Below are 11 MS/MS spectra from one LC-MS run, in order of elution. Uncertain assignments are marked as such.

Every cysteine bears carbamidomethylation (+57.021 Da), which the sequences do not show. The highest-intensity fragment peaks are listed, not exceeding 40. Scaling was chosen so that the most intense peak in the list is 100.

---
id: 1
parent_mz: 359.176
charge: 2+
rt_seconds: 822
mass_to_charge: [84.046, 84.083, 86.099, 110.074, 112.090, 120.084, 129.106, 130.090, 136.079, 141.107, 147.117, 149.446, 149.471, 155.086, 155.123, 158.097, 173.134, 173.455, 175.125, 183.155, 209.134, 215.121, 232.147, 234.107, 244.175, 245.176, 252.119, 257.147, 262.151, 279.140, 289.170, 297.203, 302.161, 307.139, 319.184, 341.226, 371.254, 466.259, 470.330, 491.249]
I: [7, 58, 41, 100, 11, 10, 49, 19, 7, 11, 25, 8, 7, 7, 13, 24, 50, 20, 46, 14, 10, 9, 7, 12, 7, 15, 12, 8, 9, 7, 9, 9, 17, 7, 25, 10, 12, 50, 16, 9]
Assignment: unidentified

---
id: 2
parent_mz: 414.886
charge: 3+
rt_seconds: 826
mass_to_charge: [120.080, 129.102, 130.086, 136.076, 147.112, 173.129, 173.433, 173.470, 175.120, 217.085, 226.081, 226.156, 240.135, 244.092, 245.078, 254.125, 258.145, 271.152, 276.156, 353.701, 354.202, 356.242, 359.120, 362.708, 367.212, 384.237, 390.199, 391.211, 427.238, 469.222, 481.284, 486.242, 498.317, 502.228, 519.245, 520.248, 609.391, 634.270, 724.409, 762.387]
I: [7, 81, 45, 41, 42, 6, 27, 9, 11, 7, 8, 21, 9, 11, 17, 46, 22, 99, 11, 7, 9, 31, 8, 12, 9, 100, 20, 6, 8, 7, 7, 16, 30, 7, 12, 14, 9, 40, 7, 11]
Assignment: NRLPKDENEK
Assignment confidence: near certain
Modifications: none
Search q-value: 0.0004
Source protein: Uncharacterized protein (HMPREF0397_1798, D5RF13)
Peaks accounted for: y1-H2O = 129.102, y1-NH3 = 130.086, y1 = 147.112, internal-DE-CO = 217.085, internal-EN-H2O = 226.081, internal-PK = 226.156, internal-EN = 244.092, internal-DE = 245.078, b2-NH3 = 254.125, y2-H2O = 258.145, b2 = 271.152, y2 = 276.156, b6-H2O++ = 353.701, b6-NH3++ = 354.202, a3 = 356.242, internal-DEN = 359.120, b6++ = 362.708, b3-NH3 = 367.212, b3 = 384.237, y3 = 390.199, b7++ = 427.238, b4 = 481.284, y4 = 519.245, b5 = 609.391, y5 = 634.270, b6 = 724.409

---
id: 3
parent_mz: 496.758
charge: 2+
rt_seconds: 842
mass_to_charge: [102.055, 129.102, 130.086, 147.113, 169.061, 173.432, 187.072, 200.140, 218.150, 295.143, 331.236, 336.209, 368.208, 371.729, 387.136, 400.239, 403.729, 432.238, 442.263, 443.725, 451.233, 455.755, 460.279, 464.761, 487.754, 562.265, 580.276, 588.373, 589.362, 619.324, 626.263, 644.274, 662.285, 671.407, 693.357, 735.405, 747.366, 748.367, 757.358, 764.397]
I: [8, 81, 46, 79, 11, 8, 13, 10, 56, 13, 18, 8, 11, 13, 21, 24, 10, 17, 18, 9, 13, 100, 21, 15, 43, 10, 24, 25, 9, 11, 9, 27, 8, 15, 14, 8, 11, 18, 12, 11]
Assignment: EGAM(+15.99)KEIAK
Assignment confidence: near certain
Modifications: oxidation on M4
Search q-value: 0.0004
Source protein: glycerophosphodiester phosphodiesterase (glpQ, D5REY0)
Peaks accounted for: a1 = 102.055, y1-H2O = 129.102, y1-NH3 = 130.086, y1 = 147.113, b2-H2O = 169.061, b2 = 187.072, y2-H2O = 200.140, y2 = 218.150, y3 = 331.236, y6-CH4SO++ = 336.209, y6++ = 368.208, y7-CH4SO++ = 371.729, b4-H2O = 387.136, y8-CH4SO++ = 400.239, y7++ = 403.729, y8++ = 432.238, y4-H2O = 442.263, y4 = 460.279, precursor-CH4SO++ = 464.761, precursor-H2O++ = 487.754, y5 = 588.373, b6-H2O = 644.274, b6 = 662.285, y6-CH4SO = 671.407, y6 = 735.405, b7-H2O = 757.358

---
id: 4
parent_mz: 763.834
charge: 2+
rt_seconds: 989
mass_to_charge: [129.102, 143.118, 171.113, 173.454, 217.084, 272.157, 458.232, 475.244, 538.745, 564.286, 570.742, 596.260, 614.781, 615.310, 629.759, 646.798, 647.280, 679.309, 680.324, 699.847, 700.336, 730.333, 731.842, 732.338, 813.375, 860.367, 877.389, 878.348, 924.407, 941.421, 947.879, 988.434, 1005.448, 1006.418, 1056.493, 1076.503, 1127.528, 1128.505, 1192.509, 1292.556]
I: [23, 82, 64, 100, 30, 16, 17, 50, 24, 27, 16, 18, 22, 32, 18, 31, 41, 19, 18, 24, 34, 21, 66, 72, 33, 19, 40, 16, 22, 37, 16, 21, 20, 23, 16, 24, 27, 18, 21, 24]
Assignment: GLTDAQM(+15.99)DDRM(+15.99)NK
Assignment confidence: near certain
Modifications: oxidation on M7 and oxidation on M11
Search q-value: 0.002
Source protein: Acetate kinase (ackA, Q8RED7)
Peaks accounted for: y1-H2O = 129.102, a2 = 143.118, b2 = 171.113, b3 = 272.157, b5 = 458.232, y4 = 564.286, y9++ = 570.742, y5 = 679.309

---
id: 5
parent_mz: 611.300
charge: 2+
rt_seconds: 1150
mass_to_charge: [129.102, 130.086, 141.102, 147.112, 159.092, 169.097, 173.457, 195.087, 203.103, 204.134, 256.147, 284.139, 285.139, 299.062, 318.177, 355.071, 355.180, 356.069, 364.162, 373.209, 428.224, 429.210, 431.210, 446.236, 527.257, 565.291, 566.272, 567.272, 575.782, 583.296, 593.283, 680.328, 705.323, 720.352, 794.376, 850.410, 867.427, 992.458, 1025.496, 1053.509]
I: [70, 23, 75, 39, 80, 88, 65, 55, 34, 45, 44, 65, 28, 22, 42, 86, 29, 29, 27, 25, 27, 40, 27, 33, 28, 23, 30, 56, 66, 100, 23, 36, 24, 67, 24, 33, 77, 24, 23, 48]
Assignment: APWFHHQNGK
Assignment confidence: near certain
Modifications: none
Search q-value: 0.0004
Source protein: glycerophosphodiester phosphodiesterase (glpQ, D5REY0)
Peaks accounted for: y1-H2O = 129.102, y1-NH3 = 130.086, a2 = 141.102, y1 = 147.112, Imm-W = 159.092, b2 = 169.097, y2 = 204.134, internal-PW-CO = 256.147, internal-PW = 284.139, y3 = 318.177, b3 = 355.180, y4-H2O = 428.224, y4-NH3 = 429.210, internal-PWF = 431.210, y4 = 446.236, y8++ = 527.257, y5-NH3 = 566.272, y9-NH3++ = 567.272, y9++ = 575.782, y5 = 583.296, internal-PWFHH = 705.323, y6 = 720.352, y7-NH3 = 850.410, y7 = 867.427, y8 = 1053.509

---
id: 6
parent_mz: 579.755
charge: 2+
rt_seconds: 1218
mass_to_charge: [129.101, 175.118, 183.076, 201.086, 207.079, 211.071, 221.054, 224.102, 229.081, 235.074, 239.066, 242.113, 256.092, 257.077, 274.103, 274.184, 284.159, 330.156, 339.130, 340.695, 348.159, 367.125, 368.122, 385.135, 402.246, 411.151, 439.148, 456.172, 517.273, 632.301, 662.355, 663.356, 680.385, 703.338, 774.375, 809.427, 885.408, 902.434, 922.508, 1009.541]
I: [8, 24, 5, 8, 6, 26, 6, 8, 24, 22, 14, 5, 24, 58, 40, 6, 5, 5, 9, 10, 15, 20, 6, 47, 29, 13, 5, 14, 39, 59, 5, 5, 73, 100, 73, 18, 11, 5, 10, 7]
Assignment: none found
A peptide near this m/z would explain some peaks: M(+15.99)SLEPSHLAR (2+), giving y1 = 175.118, b2 = 235.074, b3 = 348.159, y6 = 680.385, y7 = 809.427, y8 = 922.508, y9 = 1009.541

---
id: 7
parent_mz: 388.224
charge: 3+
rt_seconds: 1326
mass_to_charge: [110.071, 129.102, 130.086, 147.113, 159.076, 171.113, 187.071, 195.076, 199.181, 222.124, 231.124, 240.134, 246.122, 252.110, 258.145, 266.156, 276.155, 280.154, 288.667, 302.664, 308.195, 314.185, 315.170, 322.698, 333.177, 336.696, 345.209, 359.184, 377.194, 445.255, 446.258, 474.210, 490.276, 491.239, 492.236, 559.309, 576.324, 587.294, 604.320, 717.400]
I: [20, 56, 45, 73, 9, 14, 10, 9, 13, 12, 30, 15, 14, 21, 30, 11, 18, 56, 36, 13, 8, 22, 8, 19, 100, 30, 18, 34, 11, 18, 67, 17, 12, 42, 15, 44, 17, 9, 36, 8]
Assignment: (-17.03)-QKHNLLIGEK
Assignment confidence: near certain
Modifications: cyclisation to pyroglutamate on the N-terminus
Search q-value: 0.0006
Source protein: Cell shape-determining protein MreB (ppx, D5RDX3)
Peaks accounted for: Imm-H = 110.071, y1-H2O = 129.102, y1-NH3 = 130.086, y1 = 147.113, internal-GE-CO = 159.076, internal-IG = 171.113, internal-GE = 187.071, b2-H2O = 222.124, b2 = 240.134, b4++ = 246.122, internal-HN = 252.110, y2-H2O = 258.145, y2 = 276.155, b5++ = 302.664, y3-H2O = 315.170, y3 = 333.177, b3-H2O = 359.184, b3 = 377.194, y4 = 446.258, b4-NH3 = 474.210, b4 = 491.239, a5 = 576.324, b5-NH3 = 587.294, b5 = 604.320, b6 = 717.400

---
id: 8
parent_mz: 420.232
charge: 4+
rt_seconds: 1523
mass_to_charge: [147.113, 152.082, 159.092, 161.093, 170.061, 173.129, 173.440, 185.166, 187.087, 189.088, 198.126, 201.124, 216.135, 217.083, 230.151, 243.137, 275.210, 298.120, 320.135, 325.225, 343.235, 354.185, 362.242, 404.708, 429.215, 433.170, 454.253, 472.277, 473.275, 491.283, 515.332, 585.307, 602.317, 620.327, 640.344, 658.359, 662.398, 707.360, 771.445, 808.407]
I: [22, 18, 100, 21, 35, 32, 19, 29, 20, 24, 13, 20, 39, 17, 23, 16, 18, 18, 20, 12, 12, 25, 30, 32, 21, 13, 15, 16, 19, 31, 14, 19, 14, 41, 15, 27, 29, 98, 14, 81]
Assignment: TKIEWLVTSEESKK
Assignment confidence: near certain
Modifications: none
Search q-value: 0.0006
Source protein: Uncharacterized protein (HMPREF0397_0003, D5R9W8)
Peaks accounted for: y1 = 147.113, Imm-W = 159.092, internal-TS-CO = 161.093, internal-VT-CO = 173.129, internal-TS = 189.088, internal-SK-H2O = 198.126, internal-VT = 201.124, internal-SK = 216.135, internal-SE = 217.083, b2 = 230.151, y2 = 275.210, b3-H2O = 325.225, b3 = 343.235, y6++ = 354.185, y3 = 362.242, y7++ = 404.708, internal-IEW = 429.215, b4 = 472.277, y4-H2O = 473.275, y4 = 491.283, y5-H2O = 602.317, y5 = 620.327, b5-H2O = 640.344, b5 = 658.359, y6 = 707.360, b6 = 771.445, y7 = 808.407

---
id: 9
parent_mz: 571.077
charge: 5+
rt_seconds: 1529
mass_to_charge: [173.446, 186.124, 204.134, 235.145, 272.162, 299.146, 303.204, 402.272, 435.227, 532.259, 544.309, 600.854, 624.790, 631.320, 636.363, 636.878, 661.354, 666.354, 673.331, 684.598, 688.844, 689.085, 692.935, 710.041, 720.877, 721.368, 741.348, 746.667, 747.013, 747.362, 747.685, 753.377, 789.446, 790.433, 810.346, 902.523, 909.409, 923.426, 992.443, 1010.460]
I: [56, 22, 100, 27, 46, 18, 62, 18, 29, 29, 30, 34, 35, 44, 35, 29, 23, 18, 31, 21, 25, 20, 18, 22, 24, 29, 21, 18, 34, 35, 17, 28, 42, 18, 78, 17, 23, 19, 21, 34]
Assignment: VYRPDYDISHTPM(+15.99)FHQM(+15.99)EGLVVGK
Assignment confidence: toss-up
Peaks accounted for: y2-H2O = 186.124, y2 = 204.134, a2 = 235.145, y3 = 303.204, y4 = 402.272, b5 = 631.320, b7 = 909.409

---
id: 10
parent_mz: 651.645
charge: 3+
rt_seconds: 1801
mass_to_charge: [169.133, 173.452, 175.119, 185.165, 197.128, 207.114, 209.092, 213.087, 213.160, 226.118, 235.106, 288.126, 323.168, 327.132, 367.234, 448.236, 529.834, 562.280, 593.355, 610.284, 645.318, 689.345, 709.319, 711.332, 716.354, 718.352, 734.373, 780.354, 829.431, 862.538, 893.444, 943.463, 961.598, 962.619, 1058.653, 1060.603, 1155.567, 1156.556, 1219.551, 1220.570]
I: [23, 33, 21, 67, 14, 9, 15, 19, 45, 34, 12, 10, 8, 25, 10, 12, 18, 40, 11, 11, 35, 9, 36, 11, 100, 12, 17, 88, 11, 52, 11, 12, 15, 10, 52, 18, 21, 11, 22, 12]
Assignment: VLFSADTPDNIAM(+15.99)NCIR
Assignment confidence: near certain
Modifications: oxidation on M13
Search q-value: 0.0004
Source protein: DNA polymerase III, beta subunit (dnaN, D5RFT5)
Peaks accounted for: y1 = 175.119, a2 = 185.165, internal-PD = 213.087, b2 = 213.160, internal-PDN = 327.132, y3 = 448.236, y4 = 562.280, y10++ = 610.284, y5-CH4SO = 645.318, y5 = 709.319, b7-H2O = 716.354, b7 = 734.373, y6 = 780.354, y7 = 893.444, b11-H2O = 1155.567, b11-NH3 = 1156.556, y10 = 1219.551

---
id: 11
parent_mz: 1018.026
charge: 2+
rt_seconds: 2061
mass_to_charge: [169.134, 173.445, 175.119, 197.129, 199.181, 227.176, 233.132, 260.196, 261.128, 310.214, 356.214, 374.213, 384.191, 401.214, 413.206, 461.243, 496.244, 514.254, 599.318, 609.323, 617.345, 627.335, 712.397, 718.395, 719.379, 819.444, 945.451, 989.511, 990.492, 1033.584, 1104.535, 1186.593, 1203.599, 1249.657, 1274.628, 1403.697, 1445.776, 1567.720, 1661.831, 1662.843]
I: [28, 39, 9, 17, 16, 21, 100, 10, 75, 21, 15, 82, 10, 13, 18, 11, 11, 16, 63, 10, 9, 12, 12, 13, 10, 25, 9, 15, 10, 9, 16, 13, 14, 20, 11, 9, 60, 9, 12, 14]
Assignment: M(+15.99)ILSEPVTDTITTELDLK
Assignment confidence: near certain
Modifications: oxidation on M1
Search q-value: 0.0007
Source protein: Phosphoribosylformylglycinamidine synthase (purL, D5RA32)
Peaks accounted for: b2-CH4SO = 197.129, internal-IL-CO = 199.181, internal-IL = 227.176, a2 = 233.132, y2 = 260.196, b2 = 261.128, b3-CH4SO = 310.214, b3 = 374.213, internal-SEPV = 413.206, b4 = 461.243, internal-PVTDT = 514.254, y5 = 617.345, internal-PVTDTI = 627.335, y6 = 718.395, y7 = 819.444, y9 = 1033.584, y11 = 1249.657, y13 = 1445.776, y15 = 1661.831, y15 13C = 1662.843

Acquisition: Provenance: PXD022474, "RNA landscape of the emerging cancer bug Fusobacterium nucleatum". The sample was prepared from Fusobacterium nucleatum subsp. nucleatum ATCC 23726. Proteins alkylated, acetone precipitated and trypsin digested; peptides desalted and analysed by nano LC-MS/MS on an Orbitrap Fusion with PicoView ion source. Peptides were generated by digestion with trypsin. Fragmentation by HCD; spectra measured on Orbitrap Fusion.